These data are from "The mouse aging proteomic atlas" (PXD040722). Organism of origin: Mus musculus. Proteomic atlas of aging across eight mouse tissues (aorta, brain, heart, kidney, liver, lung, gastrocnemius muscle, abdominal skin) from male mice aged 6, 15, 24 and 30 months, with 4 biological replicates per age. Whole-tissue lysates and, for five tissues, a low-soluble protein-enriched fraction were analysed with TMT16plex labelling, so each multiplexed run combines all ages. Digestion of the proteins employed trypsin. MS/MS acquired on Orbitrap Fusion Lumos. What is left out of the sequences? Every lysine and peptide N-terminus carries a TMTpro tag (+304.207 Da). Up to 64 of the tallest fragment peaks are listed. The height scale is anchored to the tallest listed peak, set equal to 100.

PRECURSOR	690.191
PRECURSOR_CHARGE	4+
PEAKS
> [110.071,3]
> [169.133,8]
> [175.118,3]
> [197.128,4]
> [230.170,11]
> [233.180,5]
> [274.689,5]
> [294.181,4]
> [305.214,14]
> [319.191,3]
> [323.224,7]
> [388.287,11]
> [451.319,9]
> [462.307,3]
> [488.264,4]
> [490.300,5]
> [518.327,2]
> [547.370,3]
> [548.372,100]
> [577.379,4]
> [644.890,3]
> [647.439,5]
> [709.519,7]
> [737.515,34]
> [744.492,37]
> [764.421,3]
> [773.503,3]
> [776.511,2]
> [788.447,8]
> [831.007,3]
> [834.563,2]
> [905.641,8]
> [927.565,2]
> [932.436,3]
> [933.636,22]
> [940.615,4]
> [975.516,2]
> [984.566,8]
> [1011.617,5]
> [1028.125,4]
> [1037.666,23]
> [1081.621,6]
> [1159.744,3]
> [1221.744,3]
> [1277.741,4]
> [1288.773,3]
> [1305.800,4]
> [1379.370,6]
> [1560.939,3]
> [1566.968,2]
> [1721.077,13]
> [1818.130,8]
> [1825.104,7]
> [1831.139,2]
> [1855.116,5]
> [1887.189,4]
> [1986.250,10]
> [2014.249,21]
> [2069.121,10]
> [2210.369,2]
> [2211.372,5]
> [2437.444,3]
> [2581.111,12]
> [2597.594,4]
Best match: KPVPEEKPPVPVPK (99%)
Molecular formula: C105[13C]28H221N21[15N]8O31 | Intensity explained: 72% | Backbone bonds with an ion: 10 of 13 | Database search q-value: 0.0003 | Source protein: Titin (Ttn, A2ASS6) | Organism: Mus musculus | Measured neutral mass: 2756.735 Da | Order taken from the database: P4-E6, P9-V10
What each peak is: 169.133 PV-CO internal, 197.128 PV internal, 274.689 y2++, 294.181 PVP internal, 305.214 cleaved tag, 451.319 y1, 490.300 PPVPV internal, 548.372 y2, 644.890 b6++, 647.439 y3, 709.519 a1, 737.515 b1, 744.492 y4, 788.447 PEEK internal, 834.563 b2, 905.641 a3, 933.636 b3, 940.615 y6, 984.566 PVPEEK internal, 1037.666 y7, 1288.773 b6, 1379.370 precursor++, 1721.077 b7, 1818.130 b8, 1825.104 y11, 1986.250 a10, 2014.249 b10, 2210.369 b12, 2211.372 b12 13C